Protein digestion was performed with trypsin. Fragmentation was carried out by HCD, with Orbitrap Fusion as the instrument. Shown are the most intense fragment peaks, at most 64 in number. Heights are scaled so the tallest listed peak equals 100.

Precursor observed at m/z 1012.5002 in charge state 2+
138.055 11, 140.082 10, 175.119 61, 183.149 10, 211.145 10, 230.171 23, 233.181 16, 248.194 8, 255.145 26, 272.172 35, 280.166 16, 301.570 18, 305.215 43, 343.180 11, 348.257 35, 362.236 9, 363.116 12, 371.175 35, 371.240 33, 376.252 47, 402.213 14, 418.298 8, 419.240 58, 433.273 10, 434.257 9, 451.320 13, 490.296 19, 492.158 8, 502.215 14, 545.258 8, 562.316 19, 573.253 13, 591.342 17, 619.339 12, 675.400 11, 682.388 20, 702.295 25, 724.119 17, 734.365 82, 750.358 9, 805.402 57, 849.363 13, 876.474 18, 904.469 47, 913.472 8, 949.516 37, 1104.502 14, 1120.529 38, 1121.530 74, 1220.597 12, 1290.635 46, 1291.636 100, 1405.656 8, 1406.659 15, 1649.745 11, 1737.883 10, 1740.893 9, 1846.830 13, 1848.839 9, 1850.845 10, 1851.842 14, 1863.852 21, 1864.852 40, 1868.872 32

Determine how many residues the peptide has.
It has 15 residues.

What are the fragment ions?
734.365 b4; 175.119 y1; 419.240 y3; 805.402 b5; 904.469 b6; 376.252 b1; 1290.635 y11; 305.215 tag ion; 1120.529 y9; 371.175 int(PLC(+57.02)); 272.172 y2; 348.257 a1; 255.145 y2-NH3; 702.295 int(PLC(+57.02)MAE); 490.296 b2; 876.474 a6; 591.342 a3; 502.215 int(PLC(+57.02)M); 402.213 y3-NH3; 573.253 int(PLC(+57.02)MA); 363.116 int(C(+57.02)MA); 619.339 b3; 183.149 int(PL-CO); 211.145 int(PL); 750.358 y6; 492.158 int(C(+57.02)MAE)

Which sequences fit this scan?
(+304.21)-ANEDAVPLC(+57.02)MAEFPR, very strong

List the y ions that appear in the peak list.
y1, y2, y3, y6, y9 and y11.

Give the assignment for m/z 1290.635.
It is y11 at m/z 1290.635: the last 11 residues (AVPLCMAEFPR), charge 1+.

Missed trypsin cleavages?
No missed sites.

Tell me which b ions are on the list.
b1, b2, b3, b4, b5 and b6.